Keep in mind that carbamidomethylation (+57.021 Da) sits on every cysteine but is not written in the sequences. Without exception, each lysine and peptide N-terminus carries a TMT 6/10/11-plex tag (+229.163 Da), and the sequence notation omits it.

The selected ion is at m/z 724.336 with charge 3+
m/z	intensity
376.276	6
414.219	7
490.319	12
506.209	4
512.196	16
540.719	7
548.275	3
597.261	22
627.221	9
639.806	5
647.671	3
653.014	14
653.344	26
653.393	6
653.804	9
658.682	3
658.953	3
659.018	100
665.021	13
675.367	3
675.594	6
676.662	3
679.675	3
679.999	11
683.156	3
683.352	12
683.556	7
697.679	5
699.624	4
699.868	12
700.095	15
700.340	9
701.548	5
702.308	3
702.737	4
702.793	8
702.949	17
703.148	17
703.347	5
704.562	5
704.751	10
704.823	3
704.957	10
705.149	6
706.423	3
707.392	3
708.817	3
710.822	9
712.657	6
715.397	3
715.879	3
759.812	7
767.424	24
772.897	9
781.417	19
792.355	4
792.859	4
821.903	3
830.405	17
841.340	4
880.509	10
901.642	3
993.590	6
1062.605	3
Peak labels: y1 376.276 | y2 490.319 | y4 767.424 | y5 880.509 | y6 993.590 | y10 2+ 772.897 | y11 2+ 830.405 | b2 512.196 | b3 627.221 | b6 2+ 506.209 | b9 2+ 702.793 | b10 2+ 759.812 | b11 2+ 841.340 | y7-H3PO4 1062.605 | y11-H3PO4 2+ 781.417 | b2-H3PO4 414.219 | b7-H3PO4 2+ 540.719 | b8-H3PO4 2+ 597.261 | b9-H3PO4 2+ 653.804 | b10-H3PO4 2+ 710.822 | b11-H3PO4 2+ 792.355 | b11-H3PO4 2+ isotope 792.859
Best match: S[Phospho]DDRNNS[Phospho]LINYNK - 99%
PTMs: phosphorylation on S1 and phosphorylation on S7 | Molecular formula: C79[13C]8H143N23[15N]2O35P2 | Share of listed intensity explained: 36% | Bonds covered: 9 of 12 | Organism: Plasmodium falciparum | Precursor neutral mass: 2169.986 Da | Stretches of unproven order: S1-D2, R4-N6

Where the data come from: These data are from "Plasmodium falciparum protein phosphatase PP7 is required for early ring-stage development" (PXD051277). The sample was taken from Plasmodium falciparum 3D7. Sample conditions: strain: 3D7 DiCre PP7-HA:loxP; material: schizonts (saponin-lysed parasite pellet); medium: RPMI 1640 with Albumax II in human erythrocytes; extract: SMOAC phosphopeptide enrichment, basic reversed-phase fractionation; tmt channels: vehicle (DMSO) vs rapamycin-induced PP7 disruption, 5 each; fraction: fraction 4. The enzyme used for digestion was trypsin. Instrument used: Orbitrap Eclipse. Fragmentation used: CID.